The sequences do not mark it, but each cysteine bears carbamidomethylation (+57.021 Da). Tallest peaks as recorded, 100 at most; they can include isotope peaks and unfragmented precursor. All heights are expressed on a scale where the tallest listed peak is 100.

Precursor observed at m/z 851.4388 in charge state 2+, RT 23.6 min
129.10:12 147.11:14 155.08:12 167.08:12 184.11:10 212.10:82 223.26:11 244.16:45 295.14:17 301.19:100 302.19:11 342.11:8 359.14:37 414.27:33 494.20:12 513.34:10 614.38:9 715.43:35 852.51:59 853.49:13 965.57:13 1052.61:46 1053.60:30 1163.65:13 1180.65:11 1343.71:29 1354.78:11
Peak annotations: 147.11 = y1 | 244.16 = y2 | 301.19 = y3 | 414.27 = y4 | 513.34 = y5 | 614.38 = y6 | 715.43 = y7 | 965.57 = y9 | 1052.61 = y10 | 1180.65 = y11 | 1343.71 = y12 | 212.10 = b2 | 359.14 = b3 | 129.10 = y1-H2O | 1163.65 = y11-NH3 | 295.14 = b3-CH4SO | 342.11 = b3-NH3 | 184.11 = a2 | 155.08 = int GP
Leading candidate: PNM(+15.99)YQSLHTTVIGPK 99%
Elemental formula: C75H120N20O23S | Theoretical neutral mass: 1700.8556 Da | Mass error: +4.4 ppm | Matched intensity: 77% | Cleavages seen: 12 of 14 | Protein match: GTP pyrophosphokinase (relA, O54408) | Protein positions: 305-319 | Species: Bacillus subtilis

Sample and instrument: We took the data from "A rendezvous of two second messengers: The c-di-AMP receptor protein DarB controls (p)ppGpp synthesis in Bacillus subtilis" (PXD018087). The sample was obtained from Bacillus subtilis subsp. subtilis str. 168. Sample conditions: strain: 168; material: affinity pull-down eluate; extract: SDS-PAGE gel band, in-gel trypsin digest. The protease here was trypsin. Peptides were fragmented with HCD.